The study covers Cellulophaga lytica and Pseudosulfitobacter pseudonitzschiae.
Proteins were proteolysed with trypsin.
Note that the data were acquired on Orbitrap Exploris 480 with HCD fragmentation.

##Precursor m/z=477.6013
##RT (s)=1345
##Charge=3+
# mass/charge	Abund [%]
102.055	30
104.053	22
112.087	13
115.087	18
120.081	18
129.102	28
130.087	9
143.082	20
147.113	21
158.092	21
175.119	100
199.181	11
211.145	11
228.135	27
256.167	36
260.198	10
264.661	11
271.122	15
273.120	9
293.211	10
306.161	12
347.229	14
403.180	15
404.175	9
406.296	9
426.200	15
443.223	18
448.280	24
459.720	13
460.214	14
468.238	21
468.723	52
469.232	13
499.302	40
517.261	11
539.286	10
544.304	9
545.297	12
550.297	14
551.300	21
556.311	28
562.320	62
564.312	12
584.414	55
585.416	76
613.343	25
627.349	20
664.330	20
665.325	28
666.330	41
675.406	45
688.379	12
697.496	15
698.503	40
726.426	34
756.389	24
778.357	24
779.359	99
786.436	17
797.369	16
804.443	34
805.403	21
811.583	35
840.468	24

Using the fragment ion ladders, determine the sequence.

At charge 3+, a precursor m/z of 477.6013 gives a neutral mass of 1429.782 Da.

The y series goes from the C-terminus, and its starting value is water plus a proton (19.018):
y1 147.113: +128.095 = K
y2 260.198: +113.085 = L/I
y3 347.229: +87.031 = S
y4 448.280: +101.051 = T
y5 562.320: +114.040 = N
y6 675.406: +113.086 = L/I
y7 804.443: +129.037 = E
Delta mass, final y ion to intact peptide (MH+): 626.35 = an unassigned stretch

b series, read from the N-terminus, beginning at a proton (1.007):
b? 443.223: +442.216 = an unassigned stretch
b? 556.311: +113.088 = L/I
b? 627.349: +71.038 = A
b? 756.389: +129.040 = E

These steps get as far as {442.216}LAELNTSLK, leaving the gaps open. I and L are not distinguished.

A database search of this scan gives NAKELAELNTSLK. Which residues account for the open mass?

442.216: NAKE, 442.218 by calculation
The whole peptide comes to 1429.778 Da, against 1429.782 measured.

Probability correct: 99%
Peak assignments: 147.11 -> y(1), 260.20 -> y(2), 347.23 -> y(3), 448.28 -> y(4), 562.32 -> y(5), 675.41 -> y(6), 804.44 -> y(7), 443.22 -> b(4), 556.31 -> b(5), 627.35 -> b(6), 756.39 -> b(7), 129.10 -> y(1)-H2O, 130.09 -> y(1)-NH3, 544.30 -> y(5)-H2O, 545.30 -> y(5)-NH3, 786.44 -> y(7)-H2O, 550.30 -> y(10)-H2O++, 426.20 -> b(4)-NH3, 539.29 -> b(5)-NH3, 158.09 -> a(2), 102.06 -> Imm-E